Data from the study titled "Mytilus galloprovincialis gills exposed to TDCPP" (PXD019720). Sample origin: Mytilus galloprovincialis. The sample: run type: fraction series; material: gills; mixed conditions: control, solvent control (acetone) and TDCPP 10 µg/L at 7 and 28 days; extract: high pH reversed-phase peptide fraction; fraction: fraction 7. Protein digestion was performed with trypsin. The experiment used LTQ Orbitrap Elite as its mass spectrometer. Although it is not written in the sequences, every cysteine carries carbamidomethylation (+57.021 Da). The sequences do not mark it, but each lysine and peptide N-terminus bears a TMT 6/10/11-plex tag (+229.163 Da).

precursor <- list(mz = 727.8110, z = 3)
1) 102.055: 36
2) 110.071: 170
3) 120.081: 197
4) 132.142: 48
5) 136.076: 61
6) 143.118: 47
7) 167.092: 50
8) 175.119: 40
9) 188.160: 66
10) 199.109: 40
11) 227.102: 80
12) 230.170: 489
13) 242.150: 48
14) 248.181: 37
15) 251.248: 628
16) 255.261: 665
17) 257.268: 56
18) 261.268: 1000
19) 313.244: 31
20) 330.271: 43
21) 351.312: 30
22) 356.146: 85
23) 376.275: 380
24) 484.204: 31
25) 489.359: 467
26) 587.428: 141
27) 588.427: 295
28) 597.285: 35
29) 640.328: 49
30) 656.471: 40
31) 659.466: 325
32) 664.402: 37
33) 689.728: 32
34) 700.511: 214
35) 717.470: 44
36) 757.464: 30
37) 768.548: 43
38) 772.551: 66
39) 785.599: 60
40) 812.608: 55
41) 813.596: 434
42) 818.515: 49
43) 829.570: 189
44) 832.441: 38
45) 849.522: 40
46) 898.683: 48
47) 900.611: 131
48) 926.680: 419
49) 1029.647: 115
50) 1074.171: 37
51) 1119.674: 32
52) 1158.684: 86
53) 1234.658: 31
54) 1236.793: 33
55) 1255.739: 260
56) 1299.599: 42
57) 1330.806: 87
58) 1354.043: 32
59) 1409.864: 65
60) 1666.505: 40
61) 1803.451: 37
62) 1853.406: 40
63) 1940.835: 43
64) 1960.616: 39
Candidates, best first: {"KIIIPEEAGLAVLK": "likely, 80%", "KLIIPEEAGLAVLK": "long shot, 20%"}
Leucine and isoleucine cannot be told apart here.
Measured neutral mass: 2180.411 Da
Ion assignments (best match): 376.275 (y1), 489.359 (y2), 588.427 (y3), 659.466 (y4), 772.551 (y5), 829.570 (y6), 900.611 (y7), 1029.647 (y8), 1158.684 (y9), 1255.739 (y10), 587.428 (b1), 700.511 (b2), 813.596 (b3), 926.680 (b4), 1409.864 (b9), 785.599 (a3), 898.683 (a4), 199.109 (internal PE-CO), 227.102 (internal PE), 242.150 (internal AGL), 356.146 (internal PEE), 484.204 (internal PEEAG), 597.285 (internal PEEAGL), 102.055 (imm(E)), 230.170 (intact tag)
Likely also present: DFKPISTLTEVIK/3 at m/z 726.78, with 717.470 (y4), 818.515 (y5), 849.522 (b3), 1119.674 (y8)